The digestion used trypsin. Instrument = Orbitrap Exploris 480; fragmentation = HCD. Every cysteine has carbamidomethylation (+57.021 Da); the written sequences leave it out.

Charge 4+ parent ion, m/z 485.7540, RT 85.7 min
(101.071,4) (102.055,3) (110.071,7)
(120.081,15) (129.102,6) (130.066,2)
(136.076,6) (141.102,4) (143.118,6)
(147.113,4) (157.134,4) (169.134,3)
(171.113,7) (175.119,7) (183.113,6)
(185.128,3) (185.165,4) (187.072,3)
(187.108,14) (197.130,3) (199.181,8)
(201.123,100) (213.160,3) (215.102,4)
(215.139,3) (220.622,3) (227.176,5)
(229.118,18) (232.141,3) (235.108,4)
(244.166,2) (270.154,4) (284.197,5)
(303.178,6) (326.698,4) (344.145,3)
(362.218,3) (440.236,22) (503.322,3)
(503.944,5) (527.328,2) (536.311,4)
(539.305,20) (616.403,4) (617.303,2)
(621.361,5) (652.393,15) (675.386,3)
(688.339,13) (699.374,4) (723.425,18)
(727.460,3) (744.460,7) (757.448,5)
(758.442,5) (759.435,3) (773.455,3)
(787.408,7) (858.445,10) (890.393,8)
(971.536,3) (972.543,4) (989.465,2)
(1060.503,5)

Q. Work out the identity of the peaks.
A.
y1 +R 175.119
y2 +Q 303.178
y3 +H 440.236
y3(2+) 220.622
y4 +V 539.305
y4(2+) 270.154
y5 +L 652.393
y5(2+) 326.698
y6 +A 723.425
y6(2+) 362.218
y13(3+) 503.944
b2 +DL 229.118
a2 201.123
internal AV-CO 143.118
internal AL-CO 157.134
internal AV 171.113
internal AL 185.128
internal LV-CO 185.165
internal LV 213.160
internal VAL 284.197
internal PRFES 617.303
internal PRFESA 688.339
Imm-Q 101.071
Imm-E 102.055
Imm-H 110.071
Imm-F 120.081

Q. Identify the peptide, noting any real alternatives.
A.
- DLSDPRFESAVALVHQR - 0.99

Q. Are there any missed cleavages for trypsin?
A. Yes, 1: after R6.

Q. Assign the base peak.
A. m/z 201.123 = a2; the first 2 residues (DL), charge 1+, minus CO.